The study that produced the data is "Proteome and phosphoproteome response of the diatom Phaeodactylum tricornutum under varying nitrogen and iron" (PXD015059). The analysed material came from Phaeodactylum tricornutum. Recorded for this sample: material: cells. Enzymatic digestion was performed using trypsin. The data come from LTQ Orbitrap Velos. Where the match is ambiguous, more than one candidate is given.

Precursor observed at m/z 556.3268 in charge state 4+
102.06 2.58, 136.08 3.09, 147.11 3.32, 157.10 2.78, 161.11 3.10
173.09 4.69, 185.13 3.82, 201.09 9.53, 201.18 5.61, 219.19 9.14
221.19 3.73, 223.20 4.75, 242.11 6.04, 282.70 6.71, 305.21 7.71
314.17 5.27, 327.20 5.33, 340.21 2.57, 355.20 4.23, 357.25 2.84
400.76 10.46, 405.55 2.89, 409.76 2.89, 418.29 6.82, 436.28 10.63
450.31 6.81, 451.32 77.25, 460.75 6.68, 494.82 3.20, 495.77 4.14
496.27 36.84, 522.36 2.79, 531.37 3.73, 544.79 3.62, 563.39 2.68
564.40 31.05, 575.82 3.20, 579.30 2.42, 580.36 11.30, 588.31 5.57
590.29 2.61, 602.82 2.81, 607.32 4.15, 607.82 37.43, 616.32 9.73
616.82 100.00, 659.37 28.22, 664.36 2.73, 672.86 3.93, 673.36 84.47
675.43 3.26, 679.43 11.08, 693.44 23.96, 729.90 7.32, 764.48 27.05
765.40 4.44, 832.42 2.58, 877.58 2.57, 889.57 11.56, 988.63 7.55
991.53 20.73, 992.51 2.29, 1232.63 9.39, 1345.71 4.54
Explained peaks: {"y1": 451.32, "y2": 564.40, "y2^2": 282.70, "y3": 693.44, "y4": 764.48, "b1": 418.29, "b5^2": 460.75, "b6": 991.53, "b6^2": 496.27, "b7^2": 544.79, "b8^2": 588.31, "b9": 1232.63, "b9^2": 616.82, "b10": 1345.71, "b10^2": 673.36, "b11^2": 729.90, "y3-H2O": 675.43, "b8-H2O^2": 579.30, "b9-H2O^2": 607.82, "b10-H2O^2": 664.36, "int AE-CO": 173.09, "int IA": 185.13, "int AE": 201.09, "int PSG": 242.11, "int IAE": 314.17, "int PSGI": 355.20, "immonium E": 102.06}
Best candidate: (itraq8)-IHAM(ox)FAPSGIIAEIK(itraq8) (0.99)
Modified residues: an iTRAQ 8-plex tag on the N-terminus, oxidation on M4 and an iTRAQ 8-plex tag on K15 | Calculated monoisotopic mass: 2221.2754 Da | Intensity explained: 72% | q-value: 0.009 | Protein's organism: Phaeodactylum tricornutum | Neutral mass: 2221.278 Da | Cleavage: one end was not made by the enzyme